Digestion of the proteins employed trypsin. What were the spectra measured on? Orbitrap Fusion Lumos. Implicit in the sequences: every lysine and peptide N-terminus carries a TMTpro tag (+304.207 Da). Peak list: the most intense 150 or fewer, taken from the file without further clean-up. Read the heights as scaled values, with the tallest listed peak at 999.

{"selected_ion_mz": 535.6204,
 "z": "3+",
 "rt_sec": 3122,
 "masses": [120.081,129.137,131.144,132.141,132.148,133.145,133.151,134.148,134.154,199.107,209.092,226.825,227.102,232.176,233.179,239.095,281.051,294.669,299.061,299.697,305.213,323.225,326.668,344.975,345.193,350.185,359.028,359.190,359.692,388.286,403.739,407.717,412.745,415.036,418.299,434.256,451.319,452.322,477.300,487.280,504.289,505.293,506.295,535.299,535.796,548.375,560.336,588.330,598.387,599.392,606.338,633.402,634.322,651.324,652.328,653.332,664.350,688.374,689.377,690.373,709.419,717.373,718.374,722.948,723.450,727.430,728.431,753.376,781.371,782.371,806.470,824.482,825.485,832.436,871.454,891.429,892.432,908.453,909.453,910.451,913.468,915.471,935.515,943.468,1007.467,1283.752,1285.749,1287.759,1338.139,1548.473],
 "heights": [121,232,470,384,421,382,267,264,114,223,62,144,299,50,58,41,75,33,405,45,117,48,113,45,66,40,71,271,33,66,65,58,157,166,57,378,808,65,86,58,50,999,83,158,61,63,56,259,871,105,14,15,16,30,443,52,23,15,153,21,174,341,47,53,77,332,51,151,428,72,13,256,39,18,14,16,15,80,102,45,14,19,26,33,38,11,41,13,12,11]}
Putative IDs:
1) EAM(+15.99)EPEFK - 0.99
PTMs: oxidation on M3
Explained intensity: 76%
Cleavages seen: 7 of 7
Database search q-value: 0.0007
Precursor neutral mass: 1603.839 Da
Order not shown by the fragments: none
Fragment assignments: F immonium 120.08, reporter ion 129.14, reporter ion 131.14, reporter ion 132.14, reporter ion 132.15, reporter ion 133.15, reporter ion 133.15, reporter ion 134.15, reporter ion 134.15, internal EP-CO 199.11, internal EP-H2O 209.09, internal EP 227.10, y2^2+ 299.70, tag ion 305.21, y4-H2O^2+ 403.74, y4^2+ 412.75, b1 434.26, y1 451.32, y1 13C 452.32, a2 477.30, b2-H2O 487.28, b2 505.29, b2 13C 506.30, b3-CH4SO 588.33, y2 598.39, y2 13C 599.39, b3-H2O 634.32, b3 652.33, b3 13C 653.33, y3-H2O 709.42, b4-CH4SO 717.37, b4-CH4SO 13C 718.37, y3 727.43, y3 13C 728.43, a4 753.38, b4 781.37, b4 13C 782.37, y4-H2O 806.47, y4 824.48, y4 13C 825.49, y5-H2O 935.52, b6-CH4SO 943.47, b6 1007.47